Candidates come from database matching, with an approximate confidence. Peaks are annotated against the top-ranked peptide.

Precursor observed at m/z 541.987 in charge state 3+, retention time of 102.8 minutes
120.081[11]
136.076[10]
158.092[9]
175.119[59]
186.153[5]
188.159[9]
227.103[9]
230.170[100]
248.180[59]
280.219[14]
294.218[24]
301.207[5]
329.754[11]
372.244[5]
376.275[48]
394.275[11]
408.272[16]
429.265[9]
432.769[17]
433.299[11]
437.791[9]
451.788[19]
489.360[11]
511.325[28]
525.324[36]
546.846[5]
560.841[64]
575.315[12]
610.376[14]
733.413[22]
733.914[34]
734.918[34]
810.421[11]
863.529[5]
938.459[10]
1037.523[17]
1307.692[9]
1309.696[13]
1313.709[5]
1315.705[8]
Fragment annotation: 175.12 -> y1; 575.32 -> y5; 938.46 -> y8; 1037.52 -> y9; 294.22 -> b1²⁺; 408.27 -> b3²⁺; 451.79 -> b4²⁺; 525.32 -> b5²⁺; 560.84 -> b6²⁺; 610.38 -> b7²⁺; 158.09 -> y1-NH3; 120.08 -> imm(F); 230.17 -> cleaved tag
Rank 1: [TMT6plex]-K[TMT6plex]VESFAVTER (very strong)
Mods: a TMT 6/10/11-plex tag on the N-terminus and a TMT 6/10/11-plex tag on K1
Chemical formula: C67[13C]8H124N16[15N]2O21
Calculated mass: 1622.9398 Da
Cleavages seen: 8 of 9
From protein: Centrosomal protein of 135 kDa (CEP135, Q66GS9)
Residues: 409-418
Species: Homo sapiens
Precursor neutral mass: 1622.939 Da
Residues the ladder does not order: T8-E9

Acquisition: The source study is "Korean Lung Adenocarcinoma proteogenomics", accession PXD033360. Derived from Homo sapiens. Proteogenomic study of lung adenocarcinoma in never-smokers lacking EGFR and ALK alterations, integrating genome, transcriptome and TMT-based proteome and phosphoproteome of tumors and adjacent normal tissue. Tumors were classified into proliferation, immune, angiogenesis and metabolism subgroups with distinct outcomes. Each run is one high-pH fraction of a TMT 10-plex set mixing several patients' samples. Experimental condition: material: lung tissue; clinical group: never-smoker lung adenocarcinoma without EGFR or ALK alteration; extract: tryptic peptides, high-pH reversed-phase fraction, global proteome; fraction: 5. Peptides were generated by digestion with trypsin. Mass spectrometer Q Exactive, fragmentation HCD.